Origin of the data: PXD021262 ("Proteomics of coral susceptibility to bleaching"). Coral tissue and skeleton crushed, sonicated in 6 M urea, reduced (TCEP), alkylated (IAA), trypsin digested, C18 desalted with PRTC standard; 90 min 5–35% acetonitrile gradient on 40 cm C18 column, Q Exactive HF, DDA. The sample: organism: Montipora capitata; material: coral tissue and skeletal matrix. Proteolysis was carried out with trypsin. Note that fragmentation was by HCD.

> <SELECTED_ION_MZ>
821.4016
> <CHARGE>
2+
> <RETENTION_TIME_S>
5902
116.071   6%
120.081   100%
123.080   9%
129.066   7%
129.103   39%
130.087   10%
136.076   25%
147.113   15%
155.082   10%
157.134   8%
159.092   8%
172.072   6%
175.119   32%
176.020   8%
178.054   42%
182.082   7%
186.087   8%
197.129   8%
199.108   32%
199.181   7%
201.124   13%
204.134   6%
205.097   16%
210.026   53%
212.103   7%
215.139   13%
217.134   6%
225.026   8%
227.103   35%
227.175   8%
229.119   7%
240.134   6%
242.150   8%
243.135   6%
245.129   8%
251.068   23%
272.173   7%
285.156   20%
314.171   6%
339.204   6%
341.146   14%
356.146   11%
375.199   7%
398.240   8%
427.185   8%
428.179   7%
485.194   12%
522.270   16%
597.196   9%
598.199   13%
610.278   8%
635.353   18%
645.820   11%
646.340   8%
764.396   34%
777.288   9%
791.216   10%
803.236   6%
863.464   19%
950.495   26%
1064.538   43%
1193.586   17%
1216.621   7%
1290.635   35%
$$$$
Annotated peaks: 120.081 immonium F, 175.119 y1, 205.097 b2, 341.146 internal PEN, 375.199 y3, 428.179 internal PENS, 522.270 y4, 635.353 y5, 645.820 y11 2+, 764.396 y6, 863.464 y7, 950.495 y8, 1064.538 y9, 1193.586 y10, 1290.635 y11
What it could be: {"FGFPENSVELFAER": "99%"}
Modifications: none | Elemental formula: C76H108N18O23 | Calculated monoisotopic mass: 1640.7835 Da | Error: +3.2 ppm | Bonds covered: 11 of 13